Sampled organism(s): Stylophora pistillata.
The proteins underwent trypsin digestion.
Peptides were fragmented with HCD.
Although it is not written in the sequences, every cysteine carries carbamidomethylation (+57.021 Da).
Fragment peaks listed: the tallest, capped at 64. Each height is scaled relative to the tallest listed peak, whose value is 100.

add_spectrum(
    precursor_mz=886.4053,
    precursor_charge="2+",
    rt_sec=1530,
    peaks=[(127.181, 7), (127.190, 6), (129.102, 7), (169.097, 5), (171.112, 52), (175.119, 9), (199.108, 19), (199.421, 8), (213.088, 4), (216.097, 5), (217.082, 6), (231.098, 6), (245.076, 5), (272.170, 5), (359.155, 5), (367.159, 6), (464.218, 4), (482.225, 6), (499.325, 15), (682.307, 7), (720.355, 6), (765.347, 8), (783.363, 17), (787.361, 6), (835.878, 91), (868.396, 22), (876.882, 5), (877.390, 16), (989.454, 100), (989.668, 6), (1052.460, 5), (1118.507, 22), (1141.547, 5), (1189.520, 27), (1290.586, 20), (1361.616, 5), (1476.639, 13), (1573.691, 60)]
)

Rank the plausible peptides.
TPPDATAEPGDEESVTR
Match confidence: very strong, 99%
Other candidates: none found

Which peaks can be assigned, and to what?
171.112 [a2]; 175.119 [y1]; 199.108 [b2]; 213.088 [int(PD)]; 217.082 [int(ES)]; 245.076 [int(DE)]; 359.155 [int(DATA)]; 464.218 [b5-18]; 482.225 [b5]; 720.355 [y6]; 765.347 [b8-18]; 783.363 [b8]; 787.361 [y15(2+)]; 835.878 [y16(2+)]; 877.390 [parent-18(2+)]; 989.454 [y9]; 1052.460 [b11]; 1118.507 [y10]; 1189.520 [y11]; 1290.586 [y12]; 1361.616 [y13]; 1476.639 [y14]; 1573.691 [y15]